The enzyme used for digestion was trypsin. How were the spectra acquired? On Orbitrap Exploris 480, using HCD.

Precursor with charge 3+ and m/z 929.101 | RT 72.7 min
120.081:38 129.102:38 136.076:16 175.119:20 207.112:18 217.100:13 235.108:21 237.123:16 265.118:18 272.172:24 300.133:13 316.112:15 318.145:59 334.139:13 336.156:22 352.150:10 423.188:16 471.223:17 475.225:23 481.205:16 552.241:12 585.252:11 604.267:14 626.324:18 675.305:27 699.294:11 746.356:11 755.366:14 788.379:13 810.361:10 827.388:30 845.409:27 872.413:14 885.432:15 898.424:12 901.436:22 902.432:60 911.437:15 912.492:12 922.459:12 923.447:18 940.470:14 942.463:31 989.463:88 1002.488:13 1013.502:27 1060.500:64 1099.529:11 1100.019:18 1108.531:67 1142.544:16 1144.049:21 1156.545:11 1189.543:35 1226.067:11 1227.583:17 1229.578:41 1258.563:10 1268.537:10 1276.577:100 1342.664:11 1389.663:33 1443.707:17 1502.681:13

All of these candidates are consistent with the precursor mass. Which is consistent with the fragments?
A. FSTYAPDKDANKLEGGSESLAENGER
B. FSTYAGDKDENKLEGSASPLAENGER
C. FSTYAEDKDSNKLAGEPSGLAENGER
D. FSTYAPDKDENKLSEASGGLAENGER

It's D: FSTYAPDKDENKLSEASGGLAENGER. How many b and y ions match? 11 for A, 10 for B, 12 for C and 19 for D.

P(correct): 0.99
Annotation: 120.08 imm. F, 136.08 imm. Y, 175.12 y1, 207.11 a2, 217.10 b2-H2O, 235.11 b2, 237.12 int(TY-CO), 265.12 int(TY), 318.15 b3-H2O, 334.14 int(STY-H2O), 336.16 b3, 352.15 int(STY), 423.19 int(STYA), 475.23 y4, 481.21 b4-H2O, 552.24 b5-H2O, 585.25 int(PDKDE), 604.27 y5, 675.31 y6, 699.29 int(PDKDEN), 746.36 b13-H2O 2+, 755.37 b13 2+, 788.38 y7, 845.41 y8, 872.41 y17-NH3 2+, 902.43 y9, 989.46 y10, 1002.49 y19 2+, 1060.50 y11, 1099.53 y21-H2O 2+, 1100.02 y21-NH3 2+, 1108.53 y21 2+, 1144.05 y22 2+, 1189.54 y12, 1258.56 y13-H2O, 1268.54 b11, 1276.58 y13, 1389.66 y14